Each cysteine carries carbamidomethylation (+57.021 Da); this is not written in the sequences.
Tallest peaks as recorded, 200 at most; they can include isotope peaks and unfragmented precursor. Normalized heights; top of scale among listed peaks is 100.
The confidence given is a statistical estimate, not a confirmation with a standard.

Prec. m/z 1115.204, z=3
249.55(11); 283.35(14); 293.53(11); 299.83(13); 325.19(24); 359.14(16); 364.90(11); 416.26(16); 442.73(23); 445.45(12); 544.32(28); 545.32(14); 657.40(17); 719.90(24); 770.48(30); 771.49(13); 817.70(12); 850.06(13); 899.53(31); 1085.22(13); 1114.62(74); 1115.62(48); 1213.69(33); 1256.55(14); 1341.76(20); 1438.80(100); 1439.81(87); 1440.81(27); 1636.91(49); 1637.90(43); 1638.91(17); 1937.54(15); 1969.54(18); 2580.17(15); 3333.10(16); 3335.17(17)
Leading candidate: LQDGDLGPNTGGMGAYCPTPQVSQELLQQIR
Confidence in the match: 90%
Modifications: only the fixed ones
Formula: C141H227N41O49S2
Theoretical neutral mass: 3342.5973 Da
Order not fixed by the main ion series: L1-M13, G14-C17, P18-T19, V22-Q24, Q29-R31
Labelled peaks: 1438.80: y12+, 1439.81: y12+ isotope, 1636.91: y14+, 1637.90: y14+ isotope, 1213.69: y10+, 899.53: y7+, 770.48: y6+, 544.32: y4+, 1440.81: y12+ 2nd isotope, 719.90: y12++, 325.19: internal PQV, 1341.76: y11+, 1638.91: y14+ 2nd isotope, 657.40: y5+, 416.26: y3+, 359.14: internal CPT, 545.32: y4+ isotope, 1256.55: b13+, 771.49: y6+ isotope

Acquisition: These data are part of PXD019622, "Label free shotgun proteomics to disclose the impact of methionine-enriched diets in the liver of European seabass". The origin of the sample is Dicentrarchus labrax. Sample conditions: material: liver; time: 85 days of feeding. Digested with trypsin. The instrument in this experiment was Q Exactive.